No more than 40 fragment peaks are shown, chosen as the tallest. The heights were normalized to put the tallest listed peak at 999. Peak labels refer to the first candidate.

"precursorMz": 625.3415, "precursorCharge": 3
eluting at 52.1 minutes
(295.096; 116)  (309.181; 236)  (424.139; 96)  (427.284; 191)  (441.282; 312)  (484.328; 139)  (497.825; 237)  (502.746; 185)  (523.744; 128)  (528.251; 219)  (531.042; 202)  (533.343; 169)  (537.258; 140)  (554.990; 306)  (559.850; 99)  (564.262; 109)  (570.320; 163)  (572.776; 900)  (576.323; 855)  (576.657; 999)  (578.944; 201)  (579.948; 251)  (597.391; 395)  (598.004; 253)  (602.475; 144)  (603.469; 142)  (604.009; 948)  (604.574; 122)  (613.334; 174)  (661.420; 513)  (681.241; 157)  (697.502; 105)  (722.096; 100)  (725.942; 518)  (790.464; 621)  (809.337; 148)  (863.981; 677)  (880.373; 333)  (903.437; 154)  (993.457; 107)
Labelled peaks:
mz,ion
295.096,y(2) +M[+15.9949]E
424.139,y(3) +E
681.241,y(6) +GAE
809.337,y(7) +K
880.373,y(8) +A
993.457,y(9) +L
441.282,b(8)²⁺
497.825,b(9)²⁺ +L
533.343,b(10)²⁺ +A
597.391,b(11)²⁺ +K
661.420,b(13)²⁺ +GA
725.942,b(14)²⁺ +E
790.464,b(15)²⁺ +E
863.981,b(16)²⁺ +M[+15.9949]
604.009,p-CH4SO³⁺
Sequence: [+42.0106]-ASKRALVILAKGAEEM[+15.9949]E - 0.99
Molecular formula: C80H140N22O27S | Calculated mass: 1872.9979 Da | Error: +2.5 ppm | Explained intensity: 45% | Backbone bonds with an ion: 8 of 16 | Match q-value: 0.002 | From protein: Parkinson disease protein 7 (PARK7, Q99497) | Residues: 2-18 | Protein's organism: Homo sapiens | Neutral mass: 1873.003 Da | Residues the ladder does not order: A1-I8, G12-A13

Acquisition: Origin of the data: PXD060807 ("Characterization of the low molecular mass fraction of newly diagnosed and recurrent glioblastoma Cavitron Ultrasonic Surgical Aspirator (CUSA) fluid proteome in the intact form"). The specimen is from Homo sapiens. Protease treatment was omitted before the peptides were measured. These spectra were measured on LTQ Orbitrap Elite.